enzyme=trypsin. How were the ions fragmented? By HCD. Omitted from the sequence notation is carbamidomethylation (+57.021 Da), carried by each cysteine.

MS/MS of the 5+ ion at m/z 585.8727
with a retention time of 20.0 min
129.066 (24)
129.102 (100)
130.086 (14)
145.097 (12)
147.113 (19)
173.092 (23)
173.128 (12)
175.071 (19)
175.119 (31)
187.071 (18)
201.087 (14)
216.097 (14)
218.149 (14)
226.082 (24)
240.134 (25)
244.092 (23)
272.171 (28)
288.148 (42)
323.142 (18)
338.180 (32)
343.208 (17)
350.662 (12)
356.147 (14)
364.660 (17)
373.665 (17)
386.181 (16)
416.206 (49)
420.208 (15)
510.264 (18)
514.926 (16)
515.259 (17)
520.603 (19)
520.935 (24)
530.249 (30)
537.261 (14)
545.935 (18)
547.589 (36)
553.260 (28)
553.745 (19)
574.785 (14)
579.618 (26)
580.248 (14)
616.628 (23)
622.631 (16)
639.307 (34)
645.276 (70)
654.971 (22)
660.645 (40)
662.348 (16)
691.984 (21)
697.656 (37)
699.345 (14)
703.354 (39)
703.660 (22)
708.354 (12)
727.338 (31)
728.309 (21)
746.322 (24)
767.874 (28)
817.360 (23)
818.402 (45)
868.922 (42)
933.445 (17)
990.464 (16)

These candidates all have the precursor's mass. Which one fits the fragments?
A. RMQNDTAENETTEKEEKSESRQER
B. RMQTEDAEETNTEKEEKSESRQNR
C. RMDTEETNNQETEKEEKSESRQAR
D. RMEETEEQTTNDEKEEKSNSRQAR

Final answer: A, RMQNDTAENETTEKEEKSESRQER. Matched b and y ions by option: 25 for A, 3 for B, 2 for C and 2 for D.

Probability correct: 99%
Peaks accounted for:
145.10	internal TA-28
173.09	internal TA
175.12	y1
201.09	internal AE
216.10	internal EN-28
226.08	internal EN-18
244.09	internal EN
288.15	b2
323.14	b5^2
338.18	y5^2
364.66	b6-18^2
373.67	b6^2
416.21	b3
510.26	y8^2
530.25	b4
545.94	y13^3
574.79	y9^2
579.62	y14^3
622.63	y15^3
639.31	y10^2
645.28	b5
660.65	y16^3
703.35	y11^2
703.66	y17^3
727.34	y18^3
728.31	b6-18
746.32	b6
767.87	y12^2
817.36	b7
818.40	y13^2
868.92	y14^2
933.45	y15^2
990.46	y16^2